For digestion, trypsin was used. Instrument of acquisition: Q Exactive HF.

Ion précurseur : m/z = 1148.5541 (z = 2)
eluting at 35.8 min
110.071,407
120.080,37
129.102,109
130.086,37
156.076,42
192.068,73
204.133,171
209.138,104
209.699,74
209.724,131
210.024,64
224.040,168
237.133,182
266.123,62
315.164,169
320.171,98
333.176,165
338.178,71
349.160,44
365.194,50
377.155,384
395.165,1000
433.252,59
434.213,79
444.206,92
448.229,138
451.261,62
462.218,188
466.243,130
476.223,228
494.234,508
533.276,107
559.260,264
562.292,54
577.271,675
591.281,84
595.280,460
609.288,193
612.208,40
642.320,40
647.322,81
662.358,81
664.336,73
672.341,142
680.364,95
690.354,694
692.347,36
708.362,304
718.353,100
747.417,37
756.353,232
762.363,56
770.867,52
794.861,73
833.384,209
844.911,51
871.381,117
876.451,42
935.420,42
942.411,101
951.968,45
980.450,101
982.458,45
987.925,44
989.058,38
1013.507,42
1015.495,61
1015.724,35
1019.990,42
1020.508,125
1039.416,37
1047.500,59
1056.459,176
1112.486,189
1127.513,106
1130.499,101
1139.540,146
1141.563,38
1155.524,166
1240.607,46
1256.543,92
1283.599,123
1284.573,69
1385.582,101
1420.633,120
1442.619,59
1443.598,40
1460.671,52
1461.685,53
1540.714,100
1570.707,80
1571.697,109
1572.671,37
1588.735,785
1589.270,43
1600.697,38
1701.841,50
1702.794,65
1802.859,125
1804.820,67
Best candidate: EQHVTIPAHQVNADFFEEGK
Probability correct: 99%
PTMs: none
Precursor mass error: +0.7 ppm
Matched intensity: 72%
Bond coverage: 16 of 19
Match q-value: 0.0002
Neutral mass: 2295.094 Da
Stretches of unproven order: E1-Q2, P7-A8, G19-K20
Peak annotations: 110.071 imm(H), 120.080 imm(F), 129.102 y1-H2O, 130.086 y1-NH3, 204.133 y2, 209.138 int(HV-CO), 237.133 int(HV), 266.123 int(QH), 315.164 y3-H2O, 320.171 int(HVT-H2O), 333.176 y3, 338.178 int(HVT), 365.194 int(QHV), 377.155 b3-H2O, 395.165 b3, 434.213 int(PAHQ), 444.206 y4-H2O, 451.261 int(HVTI), 462.218 y4, 476.223 b4-H2O, 494.234 b4, 562.292 b10-H2O 2+, 577.271 b5-H2O, 591.281 y5-H2O, 595.280 b5, 609.288 y5, 647.322 int(PAHQVN), 680.364 a6, 690.354 b6-H2O, 708.362 b6, 756.353 y6, 762.363 b14-NH3 2+, 770.867 b14 2+, 794.861 y14 2+, 871.381 y7, 876.451 b8, 942.411 y8, 982.458 b17 2+, 1013.507 b9, 1019.990 y18 2+, 1039.416 y9-NH3, 1056.459 y9, 1139.540 p-H2O 2+, 1141.563 b10, 1155.524 y10, 1283.599 y11, 1420.633 y12, 1540.714 b14, 1570.707 y14-H2O, 1571.697 y14-NH3, 1588.735 y14, 1701.841 y15, 1802.859 y16